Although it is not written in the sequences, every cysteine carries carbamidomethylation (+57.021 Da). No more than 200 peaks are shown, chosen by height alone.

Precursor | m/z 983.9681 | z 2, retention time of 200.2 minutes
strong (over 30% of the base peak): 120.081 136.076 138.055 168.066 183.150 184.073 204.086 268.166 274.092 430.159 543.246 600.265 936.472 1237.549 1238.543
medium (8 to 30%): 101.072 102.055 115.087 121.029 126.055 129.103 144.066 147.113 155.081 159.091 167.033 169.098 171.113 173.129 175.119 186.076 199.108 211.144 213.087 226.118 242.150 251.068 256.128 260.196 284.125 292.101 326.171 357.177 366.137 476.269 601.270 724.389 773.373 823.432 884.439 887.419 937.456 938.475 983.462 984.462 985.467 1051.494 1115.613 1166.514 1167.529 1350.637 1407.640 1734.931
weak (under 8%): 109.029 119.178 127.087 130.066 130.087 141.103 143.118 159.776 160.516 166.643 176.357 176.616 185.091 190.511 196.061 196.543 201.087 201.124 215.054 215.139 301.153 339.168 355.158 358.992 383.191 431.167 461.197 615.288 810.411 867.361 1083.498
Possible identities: {"SFDPLGLADDPDTFSELK": 0.99}
Modified residues: none; Molecular formula: C88H131N19O32; Mass error: +0.5 ppm; Cleavages seen: 10 of 17; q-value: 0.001; Organism: Chlorella vulgaris; Observed mass: 1965.922 Da; Peptide ends: one end was not made by the enzyme
Fragment assignments:
1237.55 y11
120.08 F immonium
936.47 y8
1238.54 y11 13C
1166.51 y10
129.10 y1-18
1407.64 y13
1051.49 y9
724.39 y6
260.20 y2
147.11 y1
1350.64 y12
102.06 E immonium
476.27 y4
130.09 y1-17

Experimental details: Species sampled: Chlorella vulgaris. Sample conditions: material: whole cells; treatment: spark discharge; extract: pellet; time: directly processed. The digest was prepared with trypsin. Instrument: Q Exactive, HCD.